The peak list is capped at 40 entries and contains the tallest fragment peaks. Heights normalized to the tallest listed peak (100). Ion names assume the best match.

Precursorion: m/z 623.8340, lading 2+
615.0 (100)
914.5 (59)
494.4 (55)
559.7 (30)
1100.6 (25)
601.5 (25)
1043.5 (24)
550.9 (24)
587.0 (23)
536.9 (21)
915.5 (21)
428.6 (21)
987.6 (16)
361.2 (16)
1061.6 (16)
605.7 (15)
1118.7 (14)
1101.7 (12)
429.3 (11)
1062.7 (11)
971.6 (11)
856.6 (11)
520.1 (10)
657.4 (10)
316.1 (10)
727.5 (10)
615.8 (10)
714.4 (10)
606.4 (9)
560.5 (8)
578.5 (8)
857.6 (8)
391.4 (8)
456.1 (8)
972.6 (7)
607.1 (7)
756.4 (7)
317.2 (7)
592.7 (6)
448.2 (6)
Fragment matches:
- b2-NH3, 316.1
- y3, 391.4
- b8++, 494.4
- b9++, 550.9
- p-H2O++, 615.0
- y5, 657.4
- b6, 727.5
- y6, 756.4
- b7, 856.6
- y8, 914.5
- y8 13C, 915.5
- b8, 987.6
- y9-H2O, 1043.5
- y9, 1061.6
- y9 13C, 1062.7
- b9, 1100.6
- b9 13C, 1101.7
Peptide matches:
1. (cam)-KFGTVHEMIK: unlikely
2. K(cam)FGTVHEMIK: unlikely
Measured neutral mass: 1245.653 Da

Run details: Source organism: Staphylococcus aureus subsp. aureus str. Newman. Proteins were subjected to digestion with trypsin. Fragmentation type: CID. Low-resolution MS/MS; allow 0.5 m/z on fragment masses.